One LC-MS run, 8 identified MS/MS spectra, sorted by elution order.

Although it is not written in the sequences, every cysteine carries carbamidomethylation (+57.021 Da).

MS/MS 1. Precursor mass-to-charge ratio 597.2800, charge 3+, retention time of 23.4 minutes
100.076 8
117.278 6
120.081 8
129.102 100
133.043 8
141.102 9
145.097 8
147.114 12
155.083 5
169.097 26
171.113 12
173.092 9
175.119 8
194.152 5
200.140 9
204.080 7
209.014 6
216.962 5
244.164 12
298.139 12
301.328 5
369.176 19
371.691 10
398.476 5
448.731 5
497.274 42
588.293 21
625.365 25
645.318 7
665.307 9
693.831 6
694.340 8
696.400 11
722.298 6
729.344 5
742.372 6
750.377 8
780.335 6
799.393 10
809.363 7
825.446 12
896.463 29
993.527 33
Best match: ATCAPQHGAPGPGPADASK
Confidence: fairly confident, 90%
Precursor error: -1.8 ppm
Identified fragments:
129.102 y1-H2O
896.463 y10
588.293 y6
147.114 y1
371.691 y8^2+
799.393 y9
173.092 b2
145.097 a2
133.043 immonium C(cam)
809.363 y17^2+
645.318 y7
742.372 y8
693.831 y15^2+
155.083 b2-H2O
448.731 y10^2+
Probable co-eluting peptide: AKPAEAPAAAAPK, charge 2, m/z 596.84; its peaks: b2 200.140, y2 244.164, b5 497.274, y7 625.365, y8 696.400, y9 825.446

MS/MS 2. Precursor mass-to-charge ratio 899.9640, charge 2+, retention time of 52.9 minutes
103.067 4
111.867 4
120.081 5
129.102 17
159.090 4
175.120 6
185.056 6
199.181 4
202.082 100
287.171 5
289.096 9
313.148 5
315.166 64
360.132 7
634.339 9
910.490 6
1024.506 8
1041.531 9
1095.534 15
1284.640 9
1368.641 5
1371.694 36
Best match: SNLISGSVMYIEEKTK
Confidence: fairly confident, 90%
Precursor error: -2.7 ppm
Identified fragments:
202.082 b2
315.166 b3
1371.694 y12
129.102 y1-H2O
1041.531 y8
1284.640 y11
634.339 y5
1024.506 y8-NH3
910.490 y7
185.056 b2-NH3
287.171 a3

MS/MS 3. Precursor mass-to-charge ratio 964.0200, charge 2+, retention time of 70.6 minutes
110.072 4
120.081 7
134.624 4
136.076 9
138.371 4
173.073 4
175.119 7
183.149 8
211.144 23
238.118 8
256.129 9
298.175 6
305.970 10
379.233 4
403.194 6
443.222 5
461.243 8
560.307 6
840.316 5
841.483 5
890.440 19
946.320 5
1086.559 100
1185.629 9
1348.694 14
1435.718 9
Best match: LPAPLSYVPVPMTGLTDR
Confidence: fairly confident, 90%
Precursor error: -1.6 ppm
Identified fragments:
1086.559 y10
211.144 b2
890.440 y8
1348.694 y12
136.076 immonium Y
1435.718 y13
1185.629 y11
183.149 a2
175.119 y1
298.175 int. PLS
560.307 int. PLSYV
841.483 b8
379.233 b4

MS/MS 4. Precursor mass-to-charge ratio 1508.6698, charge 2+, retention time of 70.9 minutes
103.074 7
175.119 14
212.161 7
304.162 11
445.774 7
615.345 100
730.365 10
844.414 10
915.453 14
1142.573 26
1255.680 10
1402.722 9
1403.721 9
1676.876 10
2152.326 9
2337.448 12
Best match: SDFEENGSM[Oxidation]DNVCLFLNLANDPTIER
Confidence: fairly confident, 90%
Precursor error: +0.8 ppm
Identified fragments:
615.345 y5
1142.573 y10
915.453 y8
175.119 y1
304.162 y2
730.365 y6
844.414 y7
1255.680 y11
1403.721 y12 isotope
1402.722 y12

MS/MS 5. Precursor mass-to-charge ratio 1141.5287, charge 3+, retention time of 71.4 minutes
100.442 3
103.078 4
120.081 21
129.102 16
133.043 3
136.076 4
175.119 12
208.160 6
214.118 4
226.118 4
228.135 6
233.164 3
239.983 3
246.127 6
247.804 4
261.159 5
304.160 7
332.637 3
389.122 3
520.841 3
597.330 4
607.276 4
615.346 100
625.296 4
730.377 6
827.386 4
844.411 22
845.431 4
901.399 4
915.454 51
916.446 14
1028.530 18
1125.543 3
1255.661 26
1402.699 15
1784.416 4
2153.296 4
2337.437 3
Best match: FFKSDFEENGSMDNVCLFLNLANDPTIER
Confidence: fairly confident, 90%
Precursor error: +1.4 ppm
Identified fragments:
615.346 y5
915.454 y8
1255.661 y11
844.411 y7
120.081 immonium F
1028.530 y9
175.119 y1
304.160 y2
228.135 int. LN
730.377 y6
261.159 int. LF
625.296 b5
901.399 b7
214.118 int. NV
607.276 b5-H2O
827.386 y7-NH3
597.330 y5-H2O
1125.543 y10-NH3
133.043 immonium C(cam)
233.164 int. LF-CO

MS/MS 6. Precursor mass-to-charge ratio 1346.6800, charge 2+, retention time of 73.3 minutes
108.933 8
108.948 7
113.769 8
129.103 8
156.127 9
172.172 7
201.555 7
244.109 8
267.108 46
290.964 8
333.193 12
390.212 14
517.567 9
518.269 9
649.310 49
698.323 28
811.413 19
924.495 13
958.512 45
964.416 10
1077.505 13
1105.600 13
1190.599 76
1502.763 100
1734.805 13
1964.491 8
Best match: HEPVGVCGQIIPWNFPLVMQGWK
Confidence: fairly confident, 90%
Precursor error: +0.0 ppm
Identified fragments:
1502.763 y12
1190.599 b11
649.310 y5
267.108 b2
958.512 y8
390.212 y3
1077.505 b10
1105.600 y9
333.193 y2
964.416 b9
518.269 y4
129.103 y1-H2O
244.109 int. GW

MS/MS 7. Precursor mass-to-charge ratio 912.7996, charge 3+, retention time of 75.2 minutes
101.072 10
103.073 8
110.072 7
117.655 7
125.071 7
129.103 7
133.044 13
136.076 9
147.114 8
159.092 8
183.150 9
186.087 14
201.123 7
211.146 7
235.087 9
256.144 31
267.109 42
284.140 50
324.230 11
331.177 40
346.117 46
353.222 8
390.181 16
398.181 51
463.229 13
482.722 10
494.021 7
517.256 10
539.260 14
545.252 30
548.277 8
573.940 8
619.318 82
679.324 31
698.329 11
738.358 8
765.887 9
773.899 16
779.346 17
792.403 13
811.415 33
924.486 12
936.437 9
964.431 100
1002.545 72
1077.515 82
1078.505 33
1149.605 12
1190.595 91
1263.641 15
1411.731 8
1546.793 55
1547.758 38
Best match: HEPVGVCGQIIPWNFPLLM[Oxidation]QAWK
Confidence: confident, 98%
Precursor error: +2.0 ppm
Identified fragments:
964.431 b9
1190.595 b11
1077.515 b10
619.318 b6
1002.545 y8
1546.793 y12
398.181 int. PWN
284.140 int. PW
346.117 int. CGQ
267.109 b2
256.144 int. PW-CO
679.324 y5
545.252 int. PWNF
779.346 b7
390.181 b7^2+
773.899 y12^2+
1263.641 y10
186.087 int. GQ
539.260 b10^2+
463.229 b4
133.044 immonium C(cam)
792.403 y6
1149.605 y9
324.230 int. IIP
482.722 b9^2+
101.072 immonium Q
936.437 a9
183.150 int. IP-CO
159.092 immonium W
147.114 y1
129.103 y1-H2O
211.146 int. IP
110.072 immonium H

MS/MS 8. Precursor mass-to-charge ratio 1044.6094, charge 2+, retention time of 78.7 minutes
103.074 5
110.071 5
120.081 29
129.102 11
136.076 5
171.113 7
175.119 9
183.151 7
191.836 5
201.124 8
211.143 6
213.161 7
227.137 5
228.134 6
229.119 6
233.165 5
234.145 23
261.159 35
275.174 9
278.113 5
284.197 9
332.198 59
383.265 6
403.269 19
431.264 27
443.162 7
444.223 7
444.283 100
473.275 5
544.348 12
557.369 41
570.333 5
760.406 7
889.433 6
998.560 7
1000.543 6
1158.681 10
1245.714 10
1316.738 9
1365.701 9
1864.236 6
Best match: FLAVIVEASGGGAFLVLPLSK
Confidence: confident, 99%
Precursor error: +0.6 ppm
Identified fragments:
444.283 y4
332.198 b3
557.369 y5
261.159 b2
120.081 immonium F
431.264 b4
234.145 y2
403.269 a4
544.348 b5
129.102 y1-H2O
1158.681 y12
1245.714 y13
1316.738 y14
284.197 int. LAV
201.124 int. LS
183.151 int. LP-CO
213.161 int. VI
171.113 int. AV
211.143 int. LP
383.265 int. AVIV
229.119 int. VE
233.165 a2

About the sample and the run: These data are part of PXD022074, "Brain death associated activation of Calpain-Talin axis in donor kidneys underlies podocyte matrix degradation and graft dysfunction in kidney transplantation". Sample source (organism): Homo sapiens. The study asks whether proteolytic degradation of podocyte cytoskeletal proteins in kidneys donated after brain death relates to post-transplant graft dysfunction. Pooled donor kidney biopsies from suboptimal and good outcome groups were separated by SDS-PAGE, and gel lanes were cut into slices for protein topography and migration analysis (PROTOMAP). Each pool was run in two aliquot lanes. Conditions of this sample: run type: fraction series; material: kidney cortex biopsy, pooled; fraction: gel slice 13. The protein sample was treated with trypsin for digestion. Note that the instrument was Q Exactive HF.